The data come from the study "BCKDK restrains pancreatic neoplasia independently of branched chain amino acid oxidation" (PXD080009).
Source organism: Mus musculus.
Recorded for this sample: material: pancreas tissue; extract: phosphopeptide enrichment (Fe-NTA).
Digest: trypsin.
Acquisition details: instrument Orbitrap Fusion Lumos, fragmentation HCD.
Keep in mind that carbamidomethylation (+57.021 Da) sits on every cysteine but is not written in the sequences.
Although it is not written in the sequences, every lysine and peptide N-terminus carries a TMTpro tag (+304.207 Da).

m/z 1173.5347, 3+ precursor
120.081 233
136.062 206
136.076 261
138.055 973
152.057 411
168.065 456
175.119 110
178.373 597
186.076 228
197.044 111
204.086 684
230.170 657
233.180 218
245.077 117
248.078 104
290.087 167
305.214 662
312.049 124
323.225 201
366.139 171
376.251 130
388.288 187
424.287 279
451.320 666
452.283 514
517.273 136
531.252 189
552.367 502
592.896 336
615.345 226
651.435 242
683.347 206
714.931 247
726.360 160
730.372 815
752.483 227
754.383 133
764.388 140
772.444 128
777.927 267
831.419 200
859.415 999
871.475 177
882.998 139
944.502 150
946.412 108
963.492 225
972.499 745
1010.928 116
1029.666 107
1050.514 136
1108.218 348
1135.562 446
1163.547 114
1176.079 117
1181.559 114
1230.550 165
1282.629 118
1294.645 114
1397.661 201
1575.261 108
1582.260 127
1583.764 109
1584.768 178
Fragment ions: 451.320 y1 +K, 552.367 y2 +T, 651.435 y3 +V, 752.483 y4 +T, 592.896 y5^2 +K, 714.931 y7^2 +ED, 772.444 y8^2 +D, 452.283 b1 +F, 615.345 b2 +Y, 730.372 b3 +D, 859.415 b4 +E, 972.499 b5 +I, 1135.562 b6 +Y, 1282.629 b7 +F, 1397.661 b8 +D, 871.475 y10-H3PO4^2, 424.287 a1, 831.419 a4, 944.502 a5, 245.077 internal DE, 120.081 imm F, 136.076 imm Y, 305.214 tag ion
Candidates:
1. FYDEIYFDS[+79.9663]DS[+79.9663]EDEDKTVTK (99%)
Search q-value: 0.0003; Source protein: E2F-associated phosphoprotein (Eapp, Q5BU09); Residues: 101-120